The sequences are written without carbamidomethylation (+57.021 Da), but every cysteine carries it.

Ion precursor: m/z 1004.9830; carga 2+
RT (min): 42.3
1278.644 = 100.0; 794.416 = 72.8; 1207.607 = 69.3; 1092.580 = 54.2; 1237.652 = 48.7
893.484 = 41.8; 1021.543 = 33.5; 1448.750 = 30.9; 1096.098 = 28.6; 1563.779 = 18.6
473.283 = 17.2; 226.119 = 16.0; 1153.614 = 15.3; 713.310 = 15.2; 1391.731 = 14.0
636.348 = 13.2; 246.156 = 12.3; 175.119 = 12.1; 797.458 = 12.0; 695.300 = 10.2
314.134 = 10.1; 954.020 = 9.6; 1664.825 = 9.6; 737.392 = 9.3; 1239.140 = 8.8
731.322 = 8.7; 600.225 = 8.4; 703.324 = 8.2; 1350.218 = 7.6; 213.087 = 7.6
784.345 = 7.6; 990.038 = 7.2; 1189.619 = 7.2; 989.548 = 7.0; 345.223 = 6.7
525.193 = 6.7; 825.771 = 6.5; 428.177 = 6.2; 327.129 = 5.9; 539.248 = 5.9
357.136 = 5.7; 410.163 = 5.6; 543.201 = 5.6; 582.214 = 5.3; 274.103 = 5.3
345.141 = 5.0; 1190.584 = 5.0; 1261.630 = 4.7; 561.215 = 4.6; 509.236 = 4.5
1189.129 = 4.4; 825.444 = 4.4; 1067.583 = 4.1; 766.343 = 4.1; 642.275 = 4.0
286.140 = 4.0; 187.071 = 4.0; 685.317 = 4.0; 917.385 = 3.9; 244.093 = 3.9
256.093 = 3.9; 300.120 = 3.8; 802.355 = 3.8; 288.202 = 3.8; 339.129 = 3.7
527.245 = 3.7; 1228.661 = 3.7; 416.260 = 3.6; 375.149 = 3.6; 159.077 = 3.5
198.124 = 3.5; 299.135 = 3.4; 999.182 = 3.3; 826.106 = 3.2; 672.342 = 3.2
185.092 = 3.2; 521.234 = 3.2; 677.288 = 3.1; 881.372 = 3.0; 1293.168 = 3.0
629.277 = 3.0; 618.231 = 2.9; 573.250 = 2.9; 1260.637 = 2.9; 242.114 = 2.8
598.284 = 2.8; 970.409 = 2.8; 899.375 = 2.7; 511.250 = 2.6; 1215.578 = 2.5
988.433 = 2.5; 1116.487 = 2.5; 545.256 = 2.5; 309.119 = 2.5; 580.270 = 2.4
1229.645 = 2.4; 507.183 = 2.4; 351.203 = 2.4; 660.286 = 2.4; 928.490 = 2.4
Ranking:
* ADGTTDGLADAQVGTYGAVAR, probability 0.99
PTMs: none
Intensity explained: 65%
Cleavages seen: 19 of 20
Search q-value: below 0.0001
From protein: Methyltransferase (FRAAL4035, Q0RIJ1)
Observed mass: 2007.951 Da
Annotated peaks: 159.077 (a2), 175.119 (y1), 187.071 (b2), 244.093 (b3), 246.156 (y2), 256.093 (internal-DGT-18), 274.103 (internal-DGT), 286.140 (internal-DGL), 327.129 (b4-18), 345.141 (b4), 345.223 (y3), 375.149 (internal-DGTT), 416.260 (y4), 428.177 (b5-18), 473.283 (y5), 543.201 (b6-18), 561.215 (b6), 600.225 (b7-18), 618.231 (b7), 636.348 (y6), 703.324 (a8), 713.310 (b8-18), 731.322 (b8), 737.392 (y7), 784.345 (b9-18), 794.416 (y8), 802.355 (b9), 893.484 (y9), 899.375 (b10-18), 917.385 (b10), 970.409 (b11-18), 1021.543 (y10), 1092.580 (y11), 1116.487 (b12), 1190.584 (y12-17), 1207.607 (y12), 1260.637 (y13-18), 1278.644 (y13), 1391.731 (y14), 1448.750 (y15), 1563.779 (y16), 1664.825 (y17)

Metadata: Origin (species): Frankia alni ACN14a. Sample conditions: strain: ACN14a. Cleavage enzyme: trypsin. The mass spectrometer used for acquisition was Q Exactive.